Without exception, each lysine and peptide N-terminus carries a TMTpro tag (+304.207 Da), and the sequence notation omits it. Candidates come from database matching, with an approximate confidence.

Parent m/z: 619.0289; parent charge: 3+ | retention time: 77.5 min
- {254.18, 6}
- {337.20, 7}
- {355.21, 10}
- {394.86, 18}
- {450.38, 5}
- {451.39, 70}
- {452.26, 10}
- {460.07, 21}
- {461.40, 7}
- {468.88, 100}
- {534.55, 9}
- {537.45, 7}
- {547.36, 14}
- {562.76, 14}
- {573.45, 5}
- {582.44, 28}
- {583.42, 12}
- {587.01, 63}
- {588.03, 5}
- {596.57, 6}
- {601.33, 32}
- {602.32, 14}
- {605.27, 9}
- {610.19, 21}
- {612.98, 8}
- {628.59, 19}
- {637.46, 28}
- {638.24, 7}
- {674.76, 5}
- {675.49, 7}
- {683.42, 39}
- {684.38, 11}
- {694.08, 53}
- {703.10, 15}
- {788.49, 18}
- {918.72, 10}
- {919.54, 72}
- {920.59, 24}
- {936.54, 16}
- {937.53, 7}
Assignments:
  451.39 y(1)
  582.44 y(2)
  683.42 y(3)
  936.54 y(6)
  468.88 y(6)²⁺
  534.55 y(7)²⁺
  675.49 b(3)
  788.49 b(4)
  394.86 b(4)²⁺
  919.54 b(5)
  537.45 b(7)²⁺
  587.01 b(8)²⁺
  637.46 b(9)²⁺
  628.59 b(9)-H2O²⁺
  694.08 b(10)-H2O²⁺
  703.10 b(10)²⁺ or y(10)-NH3²⁺
  452.26 y(1) M+1
  583.42 y(2) M+1
  684.38 y(3) M+1
  920.59 b(5) M+1
  937.53 y(6) M+1
Sequence: EQLLMPGVTMK
Est. probability: 0.99
Mods: only the fixed ones
Theoretical neutral mass: 1854.0604 Da
Matched intensity: 75%
Cleavages seen: 7 of 10
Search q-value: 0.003
Protein match: Larval serum protein 1 beta chain (Lsp1beta, P11996)
Protein's organism: Drosophila melanogaster

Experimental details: Source species: Drosophila melanogaster. The study maps proteins in proximity to the receptor tyrosine kinase Alk in the Drosophila larval brain by in vivo proximity labelling with BirA*, TurboID and miniTurbo fused to endogenous Alk via CRISPR/Cas9 knock-in. Biotinylated proteins were enriched on streptavidin and quantified by multiplexed TMTpro LC-MS/MS against control brains. Conditions of this sample: material: larval brain; extract: streptavidin pull-down of biotinylated proteins. Enzymatic digestion was performed using trypsin. Peptides were fragmented with CID and the spectra were recorded on Orbitrap Fusion Lumos. Fragments were measured at unit resolution, so match them within 0.5 m/z.